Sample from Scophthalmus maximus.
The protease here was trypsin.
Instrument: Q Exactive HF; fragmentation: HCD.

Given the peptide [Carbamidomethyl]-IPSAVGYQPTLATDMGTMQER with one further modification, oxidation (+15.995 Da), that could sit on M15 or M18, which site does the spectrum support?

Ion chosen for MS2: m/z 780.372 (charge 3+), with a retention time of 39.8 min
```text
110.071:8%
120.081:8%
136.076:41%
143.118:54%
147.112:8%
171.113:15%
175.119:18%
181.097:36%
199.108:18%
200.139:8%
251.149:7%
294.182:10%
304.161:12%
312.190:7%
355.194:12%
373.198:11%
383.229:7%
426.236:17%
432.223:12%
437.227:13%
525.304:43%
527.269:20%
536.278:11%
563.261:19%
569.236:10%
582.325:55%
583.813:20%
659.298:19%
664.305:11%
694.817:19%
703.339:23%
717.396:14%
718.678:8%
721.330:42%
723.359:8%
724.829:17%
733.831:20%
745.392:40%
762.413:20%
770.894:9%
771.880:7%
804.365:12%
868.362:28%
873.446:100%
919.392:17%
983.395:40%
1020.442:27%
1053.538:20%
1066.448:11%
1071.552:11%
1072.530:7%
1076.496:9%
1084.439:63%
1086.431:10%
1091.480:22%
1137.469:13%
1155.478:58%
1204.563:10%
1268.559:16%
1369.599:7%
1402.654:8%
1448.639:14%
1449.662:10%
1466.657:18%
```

The ion evidence from y_4 at 563.261, y_5 at 664.305 and y_6 at 721.330 matches a modified M15 and not a modification on M18. With the modification at M15, the peptide reads [Carbamidomethyl]-IPSAVGYQPTLATDM[Oxidation]GTMQER.

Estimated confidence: 0.90
Fragment annotation: {"y_1": 175.119, "y_2": 304.161, "y_3": 432.223, "y_4": 563.261, "y_5": 664.305, "y_6": 721.330, "y_7": 868.362, "y_8": 983.395, "y_9": 1084.439, "y_10": 1155.478, "y_11": 1268.559, "y_12": 1369.599, "y_13": 1466.657, "y_13++": 733.831, "b_1": 171.113, "b_3": 355.194, "b_4": 426.236, "b_5": 525.304, "b_6": 582.325, "b_7": 745.392, "b_8": 873.446, "b_10": 1071.552, "y_7-CH4SO": 804.365, "y_8-CH4SO": 919.392, "y_9-CH4SO": 1020.442, "y_10-CH4SO": 1091.480, "y_10-H2O": 1137.469, "y_10-H2O++": 569.236, "y_11-CH4SO": 1204.563, "y_13-CH4SO": 1402.654, "y_13-H2O": 1448.639, "y_13-H2O++": 724.829, "y_20-NH3++": 1076.496, "b_10-H2O": 1053.538, "a_1": 143.118, "a_7": 717.396, "internal PT-H2O": 181.097, "internal PT": 199.108, "internal PTL-H2O": 294.182, "internal PTL": 312.190, "internal PTLA": 383.229, "immonium Y": 136.076}